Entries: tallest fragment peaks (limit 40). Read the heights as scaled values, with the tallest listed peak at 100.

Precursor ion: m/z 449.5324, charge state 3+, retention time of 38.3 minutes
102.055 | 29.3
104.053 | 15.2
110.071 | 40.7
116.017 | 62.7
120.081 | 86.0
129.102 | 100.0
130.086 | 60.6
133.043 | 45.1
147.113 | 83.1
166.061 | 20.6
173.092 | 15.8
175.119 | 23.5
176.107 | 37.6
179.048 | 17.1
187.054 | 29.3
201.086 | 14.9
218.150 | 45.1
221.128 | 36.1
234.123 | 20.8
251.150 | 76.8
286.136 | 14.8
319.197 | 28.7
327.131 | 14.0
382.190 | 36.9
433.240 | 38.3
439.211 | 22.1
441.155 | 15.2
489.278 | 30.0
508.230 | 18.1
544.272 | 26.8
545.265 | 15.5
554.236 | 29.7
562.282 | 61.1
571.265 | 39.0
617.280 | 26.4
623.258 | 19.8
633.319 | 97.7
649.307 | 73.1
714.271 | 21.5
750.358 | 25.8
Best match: IHMGN(+0.98)C(+57.02)AENTAK
Est. probability: 0.98
Elemental formula: C53H87N17O20S2; Monoisotopic mass: 1345.5755 Da; Mass error: -0.1 ppm; From protein: Acetyl-CoA acetyltransferase, mitochondrial (Acat1, Q8QZT1); Protein positions: 188-199; Organism: Mus musculus; Order taken from the database: I1-H2
Peaks accounted for: immonium E 102.055, immonium M 104.053, immonium H 110.071, y1-H2O 129.102, y1-NH3 130.086, immonium C(cam) 133.043, y1 147.113, internal TA 173.092, internal AE 201.086, y2 218.150, b2 251.150, y3 319.197, b3 382.190, y4 433.240, b4 439.211, internal HMGN(+0.98) 441.155, y5-H2O 544.272, b5 554.236, y5 562.282, y6 633.319, b6 714.271

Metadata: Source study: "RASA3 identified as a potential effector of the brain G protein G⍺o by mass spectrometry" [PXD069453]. The biological source of the sample is Mus musculus. Conditions of this sample: material: whole brain lysate immunoprecipitate; treatment: control IgG IP; extract: gel plug in-gel tryptic digest. Cleaved with trypsin. Setup: Q Exactive Plus, HCD.